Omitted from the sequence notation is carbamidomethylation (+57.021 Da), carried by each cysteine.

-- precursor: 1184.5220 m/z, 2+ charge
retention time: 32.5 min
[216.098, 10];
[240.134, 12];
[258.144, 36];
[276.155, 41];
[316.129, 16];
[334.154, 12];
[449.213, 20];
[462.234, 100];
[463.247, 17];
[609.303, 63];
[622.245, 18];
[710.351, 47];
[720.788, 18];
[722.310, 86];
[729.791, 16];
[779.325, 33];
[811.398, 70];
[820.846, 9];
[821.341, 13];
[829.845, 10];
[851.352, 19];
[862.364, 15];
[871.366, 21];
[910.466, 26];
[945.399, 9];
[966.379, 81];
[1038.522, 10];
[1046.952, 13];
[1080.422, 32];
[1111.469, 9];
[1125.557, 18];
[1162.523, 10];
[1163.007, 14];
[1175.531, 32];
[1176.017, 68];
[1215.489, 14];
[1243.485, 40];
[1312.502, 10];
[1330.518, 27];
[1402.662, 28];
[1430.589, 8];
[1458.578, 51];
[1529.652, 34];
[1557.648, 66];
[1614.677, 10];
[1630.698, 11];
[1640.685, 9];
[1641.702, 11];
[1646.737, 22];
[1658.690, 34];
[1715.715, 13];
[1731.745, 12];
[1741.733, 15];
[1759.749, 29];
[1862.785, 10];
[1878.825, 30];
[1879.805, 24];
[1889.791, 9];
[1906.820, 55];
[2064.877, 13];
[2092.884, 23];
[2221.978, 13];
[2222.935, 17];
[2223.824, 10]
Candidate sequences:
  RYETGDEDNYSQVTTFWEK (secure)
Monoisotopic mass: 2367.0291 Da | Precursor error: +0.1 ppm | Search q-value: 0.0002 | Order not shown by the fragments: R1-E3, T4-D6
Peaks accounted for:
| m/z | ion |
|---|---|
| 216.10 | int. SQ |
| 258.14 | y2-H2O |
| 276.16 | y2 |
| 316.13 | int. WE |
| 334.15 | int. FW |
| 449.21 | b3 |
| 462.23 | y3 |
| 609.30 | y4 |
| 622.25 | b10++ |
| 710.35 | y5 |
| 720.79 | b12-H2O++ |
| 722.31 | b6 |
| 729.79 | b12++ |
| 779.33 | b13++ |
| 811.40 | y6 |
| 820.85 | b14-H2O++ |
| 821.34 | b14-NH3++ |
| 829.85 | b14++ |
| 851.35 | b7 |
| 871.37 | b15-H2O++ |
| 910.47 | y7 |
| 945.40 | b16-NH3++ |
| 966.38 | b8 |
| 1038.52 | y8 |
| 1046.95 | b17++ |
| 1080.42 | b9 |
| 1111.47 | b18++ |
| 1125.56 | y9 |
| 1176.02 | prec-NH3++ |
| 1215.49 | a10 |
| 1243.49 | b10 |
| 1312.50 | b11-H2O |
| 1330.52 | b11 |
| 1402.66 | y11 |
| 1430.59 | a12 |
| 1458.58 | b12 |
| 1529.65 | a13 |
| 1557.65 | b13 |
| 1630.70 | a14 |
| 1640.69 | b14-H2O |
| 1641.70 | b14-H2O 13C |
| 1646.74 | y13 |
| 1658.69 | b14 |
| 1731.75 | a15 |
| 1741.73 | b15-H2O |
| 1759.75 | b15 |
| 1889.79 | b16-NH3 |
| 1906.82 | b16 |
| 2092.88 | b17 |

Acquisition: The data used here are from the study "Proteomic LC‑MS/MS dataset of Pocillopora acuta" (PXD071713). Sample species: Pocillopora acuta. Protein digestion was performed with trypsin. Data were collected with HCD fragmentation on Q Exactive HF.